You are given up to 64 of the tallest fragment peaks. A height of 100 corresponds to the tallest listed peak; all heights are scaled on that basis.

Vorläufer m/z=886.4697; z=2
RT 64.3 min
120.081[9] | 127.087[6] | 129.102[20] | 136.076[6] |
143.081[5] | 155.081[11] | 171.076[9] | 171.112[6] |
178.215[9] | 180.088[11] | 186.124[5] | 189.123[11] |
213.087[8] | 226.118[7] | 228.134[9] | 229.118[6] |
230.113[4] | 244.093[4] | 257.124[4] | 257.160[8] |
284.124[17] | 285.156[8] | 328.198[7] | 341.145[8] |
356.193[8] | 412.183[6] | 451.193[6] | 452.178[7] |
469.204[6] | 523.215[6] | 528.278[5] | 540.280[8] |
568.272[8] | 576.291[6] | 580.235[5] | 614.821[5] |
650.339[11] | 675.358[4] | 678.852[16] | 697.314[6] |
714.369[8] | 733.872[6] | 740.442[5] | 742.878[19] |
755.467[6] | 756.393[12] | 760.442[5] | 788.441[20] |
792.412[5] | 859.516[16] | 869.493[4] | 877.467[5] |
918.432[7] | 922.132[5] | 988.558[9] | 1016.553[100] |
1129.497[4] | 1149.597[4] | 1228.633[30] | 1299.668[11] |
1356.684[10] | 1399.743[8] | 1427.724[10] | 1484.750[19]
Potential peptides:
1. FGSQRVLVEPDAGAGVAV, 99%
Modified residues: none | Elemental formula: C78H126N22O25 | Matched intensity: 66% | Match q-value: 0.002 | Source protein: Enoyl-CoA delta isomerase 1, mitochondrial (ECI1, P42126) | Residues: 42-59 | Protein's organism: Homo sapiens
Labelled peaks: y2 189.123, y9 756.393, b5 576.291, b6 675.358, b7 788.441, b9 1016.553, b11 1228.633, b11 2+ 614.821, b12 1299.668, b12 2+ 650.339, b13 1356.684, b13 2+ 678.852, b14 1427.724, b14 2+ 714.369, b15 1484.750, b15 2+ 742.878, b16 2+ 792.412, y2-H2O 171.112, b8-H2O 869.493, b15-H2O 2+ 733.872, a7 760.442, a9 988.558, a14 1399.743, precursor-H2O 2+ 877.467, internal PD 213.087, internal AGV 228.134, internal VE 229.118, internal DAG 244.093, internal AGAG 257.124, internal PDA 284.124, internal GAGV 285.156, internal PDAG 341.145, internal PDAGA 412.183, internal PDAGAG 469.204, imm. F 120.081

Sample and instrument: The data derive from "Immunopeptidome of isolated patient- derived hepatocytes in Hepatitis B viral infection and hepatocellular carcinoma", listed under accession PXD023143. Sample: Homo sapiens. Experimental condition: extract: HLA-I bound peptides (immunoprecipitation). The peptides were measured without protease digestion. Acquired on Orbitrap Fusion Lumos with HCD.